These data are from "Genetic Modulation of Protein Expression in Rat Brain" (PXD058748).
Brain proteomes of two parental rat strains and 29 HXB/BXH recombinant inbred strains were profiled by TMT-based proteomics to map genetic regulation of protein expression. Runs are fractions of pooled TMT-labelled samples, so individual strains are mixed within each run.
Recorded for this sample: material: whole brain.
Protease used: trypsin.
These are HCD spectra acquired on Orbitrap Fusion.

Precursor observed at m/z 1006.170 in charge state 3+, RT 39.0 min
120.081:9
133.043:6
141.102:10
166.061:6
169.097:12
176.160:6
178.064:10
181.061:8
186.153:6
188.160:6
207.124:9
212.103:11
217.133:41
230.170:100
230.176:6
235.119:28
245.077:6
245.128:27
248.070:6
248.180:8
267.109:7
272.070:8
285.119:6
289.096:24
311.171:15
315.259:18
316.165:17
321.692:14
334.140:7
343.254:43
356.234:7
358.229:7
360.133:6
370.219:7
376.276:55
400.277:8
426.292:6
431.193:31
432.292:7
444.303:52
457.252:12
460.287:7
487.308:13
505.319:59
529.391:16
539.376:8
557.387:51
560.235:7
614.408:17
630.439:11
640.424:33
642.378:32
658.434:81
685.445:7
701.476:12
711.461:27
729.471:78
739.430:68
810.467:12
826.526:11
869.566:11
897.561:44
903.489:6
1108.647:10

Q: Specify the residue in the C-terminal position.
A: K, that is, lysine.

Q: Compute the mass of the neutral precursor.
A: Neutral mass = 3 × (m/z − 1.00728) = 3015.488 Da.

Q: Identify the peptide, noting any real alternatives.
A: (tmt)-LTLTAPAPFADESSC(cam)QC(cam)QAPHEK(tmt), probability 0.99

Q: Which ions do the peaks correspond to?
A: F immonium 120.08, C(cam) immonium 133.04, internal AP-CO 141.10, internal AP 169.10, internal PH-CO 207.12, internal PF-CO 217.13, tag ion 230.17, internal PH 235.12, internal DE 245.08, internal PF 245.13, internal SC(cam) 248.07, internal HE 267.11, internal C(cam)Q 289.10, a1 315.26, internal APF 316.17, y3(2+) 321.69, internal FAD 334.14, b1 343.25, internal C(cam)QA 360.13, y4(2+) 370.22, y1 376.28, b2-H2O 426.29, internal PFAD 431.19, b2 444.30, y2-H2O 487.31, y2 505.32, a3 529.39, b3-H2O 539.38, b3 557.39, internal PFADE 560.24, a4 630.44, b4-H2O 640.42, y3 642.38, b4 658.43, a5 701.48, b5-H2O 711.46, b5 729.47, y4 739.43, y5 810.47, b6 826.53, a7 869.57, b7 897.56

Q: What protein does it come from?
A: Choline-phosphate cytidylyltransferase B (Pcyt1b, Q9QZC4), residues 39 to 61.